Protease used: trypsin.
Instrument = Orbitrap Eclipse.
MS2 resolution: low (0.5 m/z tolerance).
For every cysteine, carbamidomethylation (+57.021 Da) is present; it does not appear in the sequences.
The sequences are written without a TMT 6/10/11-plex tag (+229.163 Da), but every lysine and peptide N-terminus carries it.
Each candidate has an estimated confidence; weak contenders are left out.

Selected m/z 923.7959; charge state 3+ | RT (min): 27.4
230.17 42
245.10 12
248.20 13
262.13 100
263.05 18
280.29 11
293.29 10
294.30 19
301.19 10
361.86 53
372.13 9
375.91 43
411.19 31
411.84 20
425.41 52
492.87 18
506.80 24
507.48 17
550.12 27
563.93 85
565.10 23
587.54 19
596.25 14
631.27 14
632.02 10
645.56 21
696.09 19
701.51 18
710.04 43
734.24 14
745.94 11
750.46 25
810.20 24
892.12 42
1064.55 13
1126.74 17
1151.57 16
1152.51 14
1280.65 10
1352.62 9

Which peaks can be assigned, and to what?
- 262.13: y(2) +SR
- 734.24: y(7)
- 1064.55: y(11)
- 1151.57: y(12) +S
- 1280.65: y(13) +E
- 587.54: b(1) +K
- 294.30: b(1)²⁺
- 750.46: b(2) +Y
- 375.91: b(2)²⁺
- 425.41: b(3)²⁺ +V
- 506.80: b(4)²⁺ +Y
- 1126.74: b(5) +N
- 563.93: b(5)²⁺
- 645.56: b(6)²⁺ +Y
- 710.04: b(7)²⁺ +E
- 810.20: b(9)²⁺ +AE
- 245.10: y(2)-NH3
- 632.02: y(13)-H2O²⁺

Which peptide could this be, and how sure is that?
#1 KYVYNYEAESSSGVQGTADSR (99%)

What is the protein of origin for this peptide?
Apolipoprotein B-100 (Apob, E9Q414), residues 51 to 71.

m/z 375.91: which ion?
At m/z 375.91 the ion is b(2)²⁺, which denotes the first 2 residues (KY), charge 2+.